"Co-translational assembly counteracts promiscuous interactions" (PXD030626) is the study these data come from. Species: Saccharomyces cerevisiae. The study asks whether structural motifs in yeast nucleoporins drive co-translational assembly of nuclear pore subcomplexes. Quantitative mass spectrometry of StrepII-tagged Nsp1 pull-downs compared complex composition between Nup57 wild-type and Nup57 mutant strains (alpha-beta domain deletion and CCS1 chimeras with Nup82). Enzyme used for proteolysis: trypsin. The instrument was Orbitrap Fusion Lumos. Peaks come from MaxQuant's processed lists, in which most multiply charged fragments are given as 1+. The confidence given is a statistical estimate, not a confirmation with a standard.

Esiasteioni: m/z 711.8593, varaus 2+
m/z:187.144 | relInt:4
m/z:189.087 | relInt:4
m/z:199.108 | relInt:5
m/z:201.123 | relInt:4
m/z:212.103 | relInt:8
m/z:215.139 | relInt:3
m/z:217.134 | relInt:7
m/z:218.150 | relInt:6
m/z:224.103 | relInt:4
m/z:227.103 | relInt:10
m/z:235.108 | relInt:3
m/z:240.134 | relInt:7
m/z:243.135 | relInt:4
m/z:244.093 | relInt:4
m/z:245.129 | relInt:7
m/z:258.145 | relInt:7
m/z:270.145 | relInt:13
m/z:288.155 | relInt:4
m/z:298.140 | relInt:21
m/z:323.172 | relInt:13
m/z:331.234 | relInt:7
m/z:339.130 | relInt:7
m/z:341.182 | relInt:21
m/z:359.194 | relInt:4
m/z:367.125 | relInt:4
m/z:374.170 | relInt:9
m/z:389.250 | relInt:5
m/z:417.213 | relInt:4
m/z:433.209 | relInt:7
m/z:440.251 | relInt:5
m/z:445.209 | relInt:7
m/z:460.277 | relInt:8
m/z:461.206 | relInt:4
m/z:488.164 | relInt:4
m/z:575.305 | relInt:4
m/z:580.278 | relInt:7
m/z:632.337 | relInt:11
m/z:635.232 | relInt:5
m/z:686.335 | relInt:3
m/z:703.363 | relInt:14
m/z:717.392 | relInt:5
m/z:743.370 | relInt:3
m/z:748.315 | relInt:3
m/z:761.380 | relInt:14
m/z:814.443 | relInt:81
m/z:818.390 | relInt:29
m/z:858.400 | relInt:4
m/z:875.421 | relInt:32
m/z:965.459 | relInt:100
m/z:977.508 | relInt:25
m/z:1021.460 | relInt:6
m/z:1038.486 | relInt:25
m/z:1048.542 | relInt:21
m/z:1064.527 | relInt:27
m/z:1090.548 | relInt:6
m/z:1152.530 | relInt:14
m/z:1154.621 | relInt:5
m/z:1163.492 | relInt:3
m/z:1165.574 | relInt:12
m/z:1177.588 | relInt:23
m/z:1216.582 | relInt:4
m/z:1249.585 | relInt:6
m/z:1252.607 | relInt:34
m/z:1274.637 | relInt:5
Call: AVSTVFDQDELAK
Match probability: 0.99
Elemental formula: C62H99N15O23
Monoisotopic mass: 1421.7038 Da
Mass error: +0.2 ppm
Matched intensity: 41%
Backbone bonds with an ion: 10 of 12
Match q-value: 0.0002
From protein: Vesicular-fusion protein SEC18 (SEC18, P18759)
Position in protein: 129-141
Organism: Saccharomyces cerevisiae
Order not fixed by the main ion series: A1-V2, A12-K13
Ions assigned:
y(2)-NH3	201.123
y(2)	218.150
b(3)-H2O	240.134
b(3)	258.145
internal-VST-H2O	270.145
internal-VST	288.155
y(3)	331.234
b(4)-H2O	341.182
b(4)	359.194
b(5)-H2O	440.251
y(4)	460.277
internal-DQDE	488.164
y(5)	575.305
y(6)-NH3	686.335
y(6)	703.363
y(7)	818.390
y(8)	965.459
y(9)	1064.527
y(10)	1165.574
y(11)	1252.607